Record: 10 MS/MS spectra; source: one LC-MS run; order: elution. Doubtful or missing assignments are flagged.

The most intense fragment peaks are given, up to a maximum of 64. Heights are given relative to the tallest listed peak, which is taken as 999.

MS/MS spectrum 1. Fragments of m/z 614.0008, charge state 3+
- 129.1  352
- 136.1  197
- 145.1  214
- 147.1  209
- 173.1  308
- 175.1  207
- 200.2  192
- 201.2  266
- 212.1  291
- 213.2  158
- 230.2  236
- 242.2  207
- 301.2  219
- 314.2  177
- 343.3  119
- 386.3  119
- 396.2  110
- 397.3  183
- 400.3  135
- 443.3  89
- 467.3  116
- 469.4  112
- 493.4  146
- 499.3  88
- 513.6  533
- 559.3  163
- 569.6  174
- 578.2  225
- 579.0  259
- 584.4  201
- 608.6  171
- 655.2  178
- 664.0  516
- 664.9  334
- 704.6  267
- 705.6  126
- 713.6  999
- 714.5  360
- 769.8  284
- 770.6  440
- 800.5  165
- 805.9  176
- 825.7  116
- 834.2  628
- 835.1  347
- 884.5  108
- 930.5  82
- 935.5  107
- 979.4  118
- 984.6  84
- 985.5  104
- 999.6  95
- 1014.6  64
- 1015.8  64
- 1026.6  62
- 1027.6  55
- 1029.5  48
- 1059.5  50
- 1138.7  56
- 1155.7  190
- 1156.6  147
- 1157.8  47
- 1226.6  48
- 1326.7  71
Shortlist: {"ATGAIVGNPNLYRDHLK as its M+1 isotope": 0.99}
Formula: C81H131N25O24; Protein's organism: Mus musculus
Annotated peaks:
- 129.1: y1-H2O+
- 136.1: Imm-Y
- 145.1: a2+
- 147.1: y1+
- 173.1: b2+
- 212.1: b3-H2O+
- 230.2: b3+
- 242.2: y2-H2O+
- 301.2: b4+
- 386.3: a5+ or y9+++
- 396.2: b5-H2O+
- 397.3: y3+
- 569.6: y9-H2O++
- 578.2: y9++
- 664.0: y11++
- 704.6: y12-H2O++
- 713.6: y12++
- 769.8: y13++
- 805.9: y14++
- 834.2: y15++
- 884.5: y16++
- 1138.7: y9-NH3+
- 1155.7: y9+
- 1156.6: y9+ iso1
- 1326.7: y11+

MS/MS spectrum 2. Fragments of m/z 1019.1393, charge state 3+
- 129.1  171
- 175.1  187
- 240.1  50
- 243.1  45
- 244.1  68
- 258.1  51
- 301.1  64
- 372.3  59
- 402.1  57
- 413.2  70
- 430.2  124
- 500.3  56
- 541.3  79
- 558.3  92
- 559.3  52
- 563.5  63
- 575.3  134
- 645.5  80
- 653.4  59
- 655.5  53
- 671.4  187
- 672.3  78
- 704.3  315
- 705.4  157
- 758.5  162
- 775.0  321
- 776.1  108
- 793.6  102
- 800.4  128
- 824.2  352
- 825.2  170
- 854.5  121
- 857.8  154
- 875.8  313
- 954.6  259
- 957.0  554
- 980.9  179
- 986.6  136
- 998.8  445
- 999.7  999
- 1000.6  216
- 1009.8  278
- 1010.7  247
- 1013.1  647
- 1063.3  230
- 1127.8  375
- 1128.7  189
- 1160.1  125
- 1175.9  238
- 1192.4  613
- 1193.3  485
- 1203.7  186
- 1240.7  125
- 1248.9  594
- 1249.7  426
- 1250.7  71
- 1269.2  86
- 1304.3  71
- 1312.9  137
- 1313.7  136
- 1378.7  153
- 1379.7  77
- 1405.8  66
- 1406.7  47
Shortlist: {"ADNEKLEEQPGEQAPRELAEDEPSTDR as its M+2 isotope": 0.80, "ADNEKLEEQPGEQ[+0.9840]APRELAEDEPSTDR as its M+1 isotope": 0.05}
The 1 Da shift has two readings: isotope or deamidation.
Protein's organism: Mus musculus
Annotated peaks, taking the likeliest candidate:
- 175.1: y1+
- 301.1: b3+
- 402.1: a4+
- 413.2: b4-NH3+
- 430.2: b4+
- 541.3: b5-NH3+
- 558.3: b5+
- 575.3: y5+
- 653.4: b6-H2O+
- 671.4: b6+
- 672.3: b6+ iso1
- 704.3: y6+
- 705.4: y6+ iso1
- 793.6: y14++
- 800.4: b7+
- 857.8: y15++
- 875.8: y23+++
- 998.8: y18++
- 1063.3: y19++
- 1127.8: y20++
- 1175.9: b21++
- 1192.4: y21++
- 1248.9: y22++
- 1312.9: y23++

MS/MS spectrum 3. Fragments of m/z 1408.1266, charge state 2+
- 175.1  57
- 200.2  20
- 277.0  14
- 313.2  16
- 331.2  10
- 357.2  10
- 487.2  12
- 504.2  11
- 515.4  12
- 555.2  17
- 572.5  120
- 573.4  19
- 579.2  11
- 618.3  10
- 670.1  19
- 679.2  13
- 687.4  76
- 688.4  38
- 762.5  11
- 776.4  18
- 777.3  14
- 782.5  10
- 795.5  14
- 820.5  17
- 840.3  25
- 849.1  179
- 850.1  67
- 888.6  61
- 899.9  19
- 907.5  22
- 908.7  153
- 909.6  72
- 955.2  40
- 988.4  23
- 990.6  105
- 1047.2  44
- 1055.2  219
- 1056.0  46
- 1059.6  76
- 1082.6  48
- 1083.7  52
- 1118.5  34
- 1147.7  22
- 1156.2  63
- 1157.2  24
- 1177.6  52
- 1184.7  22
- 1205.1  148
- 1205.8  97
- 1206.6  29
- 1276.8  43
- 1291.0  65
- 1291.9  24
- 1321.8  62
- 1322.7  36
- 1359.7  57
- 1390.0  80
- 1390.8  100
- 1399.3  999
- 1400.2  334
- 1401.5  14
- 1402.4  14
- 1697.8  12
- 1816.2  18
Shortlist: {"QVFESDEAPDGSSYQDEQDDLKRR as its M+1 isotope": 0.98}
Formula: C116H176N34O48; Protein's organism: Mus musculus
Annotated peaks:
- 175.1: y1+
- 200.2: a2+
- 331.2: y2+
- 572.5: y4+
- 687.4: y5+
- 849.1: y14++
- 888.6: b8-H2O+
- 955.2: y16++
- 990.6: y17++
- 1055.2: y18++
- 1059.6: y8+
- 1118.5: b10+
- 1156.2: y20++

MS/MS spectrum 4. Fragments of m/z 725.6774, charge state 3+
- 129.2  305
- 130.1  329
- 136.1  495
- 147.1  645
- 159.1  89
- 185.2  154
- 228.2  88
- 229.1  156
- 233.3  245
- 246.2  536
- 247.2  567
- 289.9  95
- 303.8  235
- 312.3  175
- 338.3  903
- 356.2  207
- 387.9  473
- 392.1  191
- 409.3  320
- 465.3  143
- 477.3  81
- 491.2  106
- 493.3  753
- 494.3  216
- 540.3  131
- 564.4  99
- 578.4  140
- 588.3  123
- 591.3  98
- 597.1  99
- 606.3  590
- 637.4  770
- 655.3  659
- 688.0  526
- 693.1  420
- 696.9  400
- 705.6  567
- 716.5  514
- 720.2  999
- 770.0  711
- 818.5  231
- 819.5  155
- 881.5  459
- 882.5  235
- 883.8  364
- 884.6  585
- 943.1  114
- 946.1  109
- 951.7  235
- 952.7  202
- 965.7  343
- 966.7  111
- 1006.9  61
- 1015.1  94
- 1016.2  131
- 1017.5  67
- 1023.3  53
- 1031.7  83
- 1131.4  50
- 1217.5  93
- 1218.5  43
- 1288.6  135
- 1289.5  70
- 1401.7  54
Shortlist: {"RQAHLCVLASNCD[-18.0106]EPM[+15.9949]YVK": 0.45, "RQAHLCVLASNCDE[-18.0106]PM[+15.9949]YVK": 0.20, "RQAHLCVLAS[-18.0106]NCDEPM[+15.9949]YVK": 0.10}
Localization is not certain.
Annotated peaks, taking the likeliest candidate:
- 129.2: a1+ or y1-H2O+
- 136.1: Imm-Y
- 147.1: y1+
- 228.2: y2-H2O+
- 229.1: y2-NH3+
- 246.2: y2+
- 247.2: b4++
- 303.8: b5++
- 356.2: b3+
- 392.1: y3-NH3+ or y6++
- 409.3: y3+
- 465.3: b13+++ or a4+
- 493.3: b4+
- 494.3: b4+ iso1
- 578.4: a5+
- 588.3: b5-H2O+ or b11-H2O++
- 597.1: b11++
- 606.3: b5+
- 883.8: b16++
- 946.1: y17++
- 965.7: b17++
- 1006.9: b18-NH3++
- 1015.1: b18++

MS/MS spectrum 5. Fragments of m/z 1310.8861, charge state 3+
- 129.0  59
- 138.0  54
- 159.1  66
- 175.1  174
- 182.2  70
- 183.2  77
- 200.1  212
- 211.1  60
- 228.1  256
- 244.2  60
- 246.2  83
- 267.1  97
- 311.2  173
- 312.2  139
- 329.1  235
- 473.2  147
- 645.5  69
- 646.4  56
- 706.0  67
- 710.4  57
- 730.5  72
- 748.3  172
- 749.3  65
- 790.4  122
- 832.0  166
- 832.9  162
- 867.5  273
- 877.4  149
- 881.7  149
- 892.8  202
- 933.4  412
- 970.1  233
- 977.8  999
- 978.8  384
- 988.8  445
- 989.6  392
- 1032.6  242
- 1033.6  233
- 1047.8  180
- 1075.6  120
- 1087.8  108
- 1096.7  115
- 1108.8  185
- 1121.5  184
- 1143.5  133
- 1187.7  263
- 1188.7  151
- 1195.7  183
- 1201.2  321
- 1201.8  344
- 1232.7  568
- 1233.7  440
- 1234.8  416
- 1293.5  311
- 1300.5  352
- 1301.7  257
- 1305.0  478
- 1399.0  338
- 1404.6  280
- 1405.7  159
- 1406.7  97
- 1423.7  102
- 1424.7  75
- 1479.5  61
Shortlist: {"QVTPGPATRPGYSDYTQGDSWGEGEGDEDEGCDQVAR as its M+1 isotope": 0.85}
Formula: C162H237N47O66S; Protein's organism: Mus musculus
Annotated peaks:
- 159.1: Imm-W
- 175.1: y1+
- 200.1: a2+
- 211.1: b2-NH3+
- 228.1: b2+
- 246.2: y2+
- 311.2: b3-H2O+
- 329.1: b3+
- 473.2: y4+
- 730.5: y7-H2O+
- 748.3: y7+
- 749.3: y7+ iso1
- 877.4: y8+
- 970.1: y18++
- 1121.5: y10+
- 1201.2: y34+++
- 1293.5: y12+
- 1300.5: y24-H2O++
- 1479.5: y14+

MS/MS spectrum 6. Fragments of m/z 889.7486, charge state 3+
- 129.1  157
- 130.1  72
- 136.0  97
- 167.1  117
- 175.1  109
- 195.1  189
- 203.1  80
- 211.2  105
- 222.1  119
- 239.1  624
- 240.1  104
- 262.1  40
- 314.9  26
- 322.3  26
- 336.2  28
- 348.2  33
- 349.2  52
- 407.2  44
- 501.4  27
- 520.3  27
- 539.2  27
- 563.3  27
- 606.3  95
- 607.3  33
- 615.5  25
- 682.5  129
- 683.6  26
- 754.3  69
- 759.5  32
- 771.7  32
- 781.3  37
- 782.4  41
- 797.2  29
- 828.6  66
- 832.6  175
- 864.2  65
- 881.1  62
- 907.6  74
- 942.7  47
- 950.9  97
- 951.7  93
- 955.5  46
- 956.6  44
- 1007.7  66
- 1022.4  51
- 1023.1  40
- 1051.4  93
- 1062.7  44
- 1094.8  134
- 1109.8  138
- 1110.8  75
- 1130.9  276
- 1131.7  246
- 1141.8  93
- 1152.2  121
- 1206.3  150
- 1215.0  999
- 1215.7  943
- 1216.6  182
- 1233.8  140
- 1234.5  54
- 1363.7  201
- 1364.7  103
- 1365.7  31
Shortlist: {"THPAPSMGSLRNEFWFSDGSLSDK as its M+1 isotope": 0.80, "THPAPSMGSLRN[+0.9840]EFWFSDGSLSDK": 0.10}
The 1 Da shift has two readings: isotope or deamidation.
Protein's organism: Mus musculus
Annotated peaks, taking the likeliest candidate:
- 129.1: y1-H2O+
- 175.1: y3++
- 211.2: a2+
- 239.1: b2+
- 262.1: y2+
- 336.2: b3+
- 349.2: y3+
- 407.2: b4+
- 606.3: y6+
- 607.3: y6+ iso1
- 955.5: y9+
- 1130.9: y20++
- 1141.8: y10+
- 1215.0: y22++

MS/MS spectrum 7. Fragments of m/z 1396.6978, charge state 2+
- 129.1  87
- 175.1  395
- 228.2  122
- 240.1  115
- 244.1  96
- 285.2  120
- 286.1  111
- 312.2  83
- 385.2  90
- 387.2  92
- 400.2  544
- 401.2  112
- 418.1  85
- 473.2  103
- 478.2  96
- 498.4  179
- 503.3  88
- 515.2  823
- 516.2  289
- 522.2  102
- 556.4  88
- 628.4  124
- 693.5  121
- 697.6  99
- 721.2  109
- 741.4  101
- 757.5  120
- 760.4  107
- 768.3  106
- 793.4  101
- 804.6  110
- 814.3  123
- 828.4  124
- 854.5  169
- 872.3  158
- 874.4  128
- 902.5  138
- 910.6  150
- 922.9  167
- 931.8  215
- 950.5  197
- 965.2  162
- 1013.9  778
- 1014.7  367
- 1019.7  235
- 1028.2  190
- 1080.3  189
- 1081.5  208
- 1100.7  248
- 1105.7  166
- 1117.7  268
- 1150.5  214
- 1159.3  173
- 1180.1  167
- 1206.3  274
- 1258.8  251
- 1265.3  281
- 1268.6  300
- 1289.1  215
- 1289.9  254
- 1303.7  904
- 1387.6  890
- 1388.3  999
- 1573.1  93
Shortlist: {"RQDDLISCSVPSTTSTPTVTSAAGLQR as its M+1 isotope": 0.99}
Formula: C114H195N35O44S; Protein's organism: Mus musculus
Annotated peaks:
- 129.1: a1+
- 175.1: y1+
- 285.2: b2+
- 400.2: b3+
- 401.2: b3+ iso1
- 473.2: y4+
- 498.4: b4-NH3+
- 515.2: b4+
- 516.2: b4+ iso1
- 628.4: b5+
- 741.4: b6+
- 828.4: b7+
- 902.5: y9+
- 1100.7: y11+
- 1117.7: b10+
- 1387.6: prec-H2O++

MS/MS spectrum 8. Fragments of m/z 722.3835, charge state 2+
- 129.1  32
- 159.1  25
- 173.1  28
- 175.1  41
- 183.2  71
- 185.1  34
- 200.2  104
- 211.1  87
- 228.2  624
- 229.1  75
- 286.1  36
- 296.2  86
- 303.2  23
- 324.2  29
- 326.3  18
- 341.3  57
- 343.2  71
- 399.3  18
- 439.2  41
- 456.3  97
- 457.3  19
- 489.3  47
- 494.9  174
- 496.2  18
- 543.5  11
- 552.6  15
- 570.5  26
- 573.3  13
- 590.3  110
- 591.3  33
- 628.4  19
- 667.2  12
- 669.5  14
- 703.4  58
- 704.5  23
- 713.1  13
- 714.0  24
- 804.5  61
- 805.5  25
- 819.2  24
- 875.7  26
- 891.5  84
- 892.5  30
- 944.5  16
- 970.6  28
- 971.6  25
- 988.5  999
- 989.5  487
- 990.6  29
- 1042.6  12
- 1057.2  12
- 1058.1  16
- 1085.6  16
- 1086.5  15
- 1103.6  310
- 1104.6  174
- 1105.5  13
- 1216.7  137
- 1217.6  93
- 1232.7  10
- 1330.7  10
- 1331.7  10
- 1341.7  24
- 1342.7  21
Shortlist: {"NILLTIGSY[+79.9663]KNK": 0.45, "NILLT[+79.9663]IGSYKNK": 0.25, "NILLTIGS[+79.9663]YKNK": 0.15}
Localization is not certain.
Protein's organism: Mus musculus
Annotated peaks, taking the likeliest candidate:
- 129.1: y1-H2O+
- 200.2: a2+
- 211.1: b2-NH3+
- 228.2: b2+
- 324.2: b3-NH3+
- 341.3: b3+
- 1103.6: y9+
- 1104.6: y9+ iso1
- 1216.7: y10+
- 1217.6: y10+ iso1

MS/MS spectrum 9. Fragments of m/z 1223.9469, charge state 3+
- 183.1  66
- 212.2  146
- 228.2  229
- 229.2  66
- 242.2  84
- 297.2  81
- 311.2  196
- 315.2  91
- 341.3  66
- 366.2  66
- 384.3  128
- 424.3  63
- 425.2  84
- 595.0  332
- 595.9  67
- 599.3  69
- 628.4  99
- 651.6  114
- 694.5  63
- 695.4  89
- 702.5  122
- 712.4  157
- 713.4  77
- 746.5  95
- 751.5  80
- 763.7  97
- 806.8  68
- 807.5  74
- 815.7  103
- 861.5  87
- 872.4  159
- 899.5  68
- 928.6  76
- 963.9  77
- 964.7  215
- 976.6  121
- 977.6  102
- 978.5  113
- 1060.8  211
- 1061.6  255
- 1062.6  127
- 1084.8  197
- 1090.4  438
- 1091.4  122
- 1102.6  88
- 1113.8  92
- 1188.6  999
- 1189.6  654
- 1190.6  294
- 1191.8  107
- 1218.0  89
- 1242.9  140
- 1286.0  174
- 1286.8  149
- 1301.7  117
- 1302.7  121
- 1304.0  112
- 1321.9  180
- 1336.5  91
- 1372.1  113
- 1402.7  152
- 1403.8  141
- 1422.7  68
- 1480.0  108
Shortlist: {"INSSPNVNTTASGVEDLNIIQ[+0.9840]VTIPDDDNERLSK": 0.55, "INSSPNVNTTASGVEDLN[+0.9840]IIQVTIPDDDNERLSK": 0.25}
Localization is not certain.
Annotated peaks, taking the likeliest candidate:
- 228.2: b2+
- 297.2: b3-H2O+
- 315.2: b3+
- 384.3: b4-H2O+
- 595.0: y10++
- 651.6: y11++
- 694.5: b7-H2O+
- 695.4: b7-NH3+ or y18+++
- 712.4: b7+
- 713.4: b7+ iso1
- 746.5: y6+
- 751.5: y13++
- 861.5: y7+
- 899.5: a9+
- 963.9: b19++
- 976.6: y8+
- 1090.4: y30+++
- 1188.6: y10+
- 1189.6: y10+ iso1
- 1218.0: prec-H2O+++
- 1242.9: y22++
- 1301.7: y11+
- 1302.7: y11+ iso1
- 1321.9: y24++
- 1372.1: y25++
- 1402.7: y12+
- 1403.8: y12+ iso1
- 1422.7: y26++
- 1480.0: y27++

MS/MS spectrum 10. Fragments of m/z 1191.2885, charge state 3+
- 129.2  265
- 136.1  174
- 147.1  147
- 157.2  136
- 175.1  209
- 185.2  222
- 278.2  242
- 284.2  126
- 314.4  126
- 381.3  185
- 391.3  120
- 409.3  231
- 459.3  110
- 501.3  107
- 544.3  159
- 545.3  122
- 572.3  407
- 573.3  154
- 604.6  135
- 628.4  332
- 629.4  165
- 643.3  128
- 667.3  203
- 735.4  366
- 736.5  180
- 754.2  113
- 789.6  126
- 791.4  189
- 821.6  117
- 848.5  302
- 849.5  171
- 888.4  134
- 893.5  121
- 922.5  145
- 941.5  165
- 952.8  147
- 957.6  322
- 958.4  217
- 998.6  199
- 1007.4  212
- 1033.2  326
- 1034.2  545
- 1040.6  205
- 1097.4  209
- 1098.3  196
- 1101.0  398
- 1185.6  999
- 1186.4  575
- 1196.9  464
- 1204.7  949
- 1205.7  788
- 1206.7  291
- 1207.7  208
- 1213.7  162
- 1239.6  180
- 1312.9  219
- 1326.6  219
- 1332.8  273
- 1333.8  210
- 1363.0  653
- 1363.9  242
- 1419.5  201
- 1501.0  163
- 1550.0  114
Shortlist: {"IASHYYITNDTVQTYNQLLKPTLSEIELFR as its M+1 isotope": 0.30, "IASHYYITNDTVQ[+0.9840]TYNQLLKPTLSEIELFR": 0.25, "IASHYYITN[+0.9840]DTVQTYNQLLKPTLSEIELFR": 0.20, "IASHYYITNDTVQTYNQ[+0.9840]LLKPTLSEIELFR": 0.05}
Annotated peaks, taking the likeliest candidate:
- 136.1: Imm-Y
- 157.2: a2+ or y1-H2O+
- 175.1: y1+
- 185.2: b2+
- 381.3: a4+
- 391.3: b4-H2O+
- 409.3: b4+
- 544.3: a5+
- 572.3: b5+
- 573.3: b5+ iso1
- 735.4: b6+
- 736.5: b6+ iso1
- 754.2: b13++
- 848.5: b7+
- 849.5: b7+ iso1
- 893.5: y7+
- 1007.4: b17++
- 1033.2: y17++
- 1097.4: y18++
- 1101.0: y27+++
- 1196.9: y20++
- 1204.7: y10+
- 1205.7: y10+ iso1
- 1332.8: y11+
- 1333.8: y11+ iso1

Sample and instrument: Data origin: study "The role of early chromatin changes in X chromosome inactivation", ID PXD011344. The sample material stems from Mus musculus. Proteolysis: trypsin. Fragmentation by HCD; spectra measured on Orbitrap Fusion. Fragment masses are of low resolution, good to about 0.5 m/z.